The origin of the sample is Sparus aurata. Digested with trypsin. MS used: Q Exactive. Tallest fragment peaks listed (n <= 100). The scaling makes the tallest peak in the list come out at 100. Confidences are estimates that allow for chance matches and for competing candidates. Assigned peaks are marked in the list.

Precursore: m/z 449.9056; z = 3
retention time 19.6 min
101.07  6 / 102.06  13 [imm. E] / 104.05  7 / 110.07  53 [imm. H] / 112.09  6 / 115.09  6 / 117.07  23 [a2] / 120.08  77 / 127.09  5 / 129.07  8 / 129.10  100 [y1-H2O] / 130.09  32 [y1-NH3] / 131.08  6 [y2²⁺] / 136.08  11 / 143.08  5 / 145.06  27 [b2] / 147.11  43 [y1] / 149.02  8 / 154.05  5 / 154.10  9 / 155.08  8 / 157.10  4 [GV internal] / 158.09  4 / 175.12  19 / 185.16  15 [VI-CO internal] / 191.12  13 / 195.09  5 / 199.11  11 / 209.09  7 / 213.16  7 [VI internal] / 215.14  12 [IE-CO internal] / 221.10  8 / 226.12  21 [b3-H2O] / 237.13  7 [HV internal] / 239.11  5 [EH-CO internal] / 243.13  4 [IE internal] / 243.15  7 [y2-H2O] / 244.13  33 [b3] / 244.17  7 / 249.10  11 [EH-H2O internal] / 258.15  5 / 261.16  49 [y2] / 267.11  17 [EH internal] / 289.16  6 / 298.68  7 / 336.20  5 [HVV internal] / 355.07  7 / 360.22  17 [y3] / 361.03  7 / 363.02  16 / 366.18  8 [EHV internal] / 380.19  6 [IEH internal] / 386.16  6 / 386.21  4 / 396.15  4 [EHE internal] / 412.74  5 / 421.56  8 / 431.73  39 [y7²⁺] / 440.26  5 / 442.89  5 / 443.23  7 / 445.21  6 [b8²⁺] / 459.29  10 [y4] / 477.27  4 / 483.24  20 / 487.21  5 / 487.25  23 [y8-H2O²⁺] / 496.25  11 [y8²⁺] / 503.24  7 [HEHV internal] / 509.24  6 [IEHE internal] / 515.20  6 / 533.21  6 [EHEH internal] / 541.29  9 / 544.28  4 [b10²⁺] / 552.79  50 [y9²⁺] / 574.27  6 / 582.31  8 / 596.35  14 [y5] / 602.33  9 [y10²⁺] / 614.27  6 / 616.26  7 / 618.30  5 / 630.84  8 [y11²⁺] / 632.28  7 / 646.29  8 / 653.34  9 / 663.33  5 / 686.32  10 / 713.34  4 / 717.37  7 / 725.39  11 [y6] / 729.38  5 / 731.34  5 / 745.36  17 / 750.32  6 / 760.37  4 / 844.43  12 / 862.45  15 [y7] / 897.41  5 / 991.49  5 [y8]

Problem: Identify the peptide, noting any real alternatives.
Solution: SGVIEHEHVVNK
Match probability: 99%

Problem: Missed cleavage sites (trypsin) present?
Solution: The peptide contains none.

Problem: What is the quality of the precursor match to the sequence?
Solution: A theoretical m/z of 449.9054 puts the error at +0.5 ppm.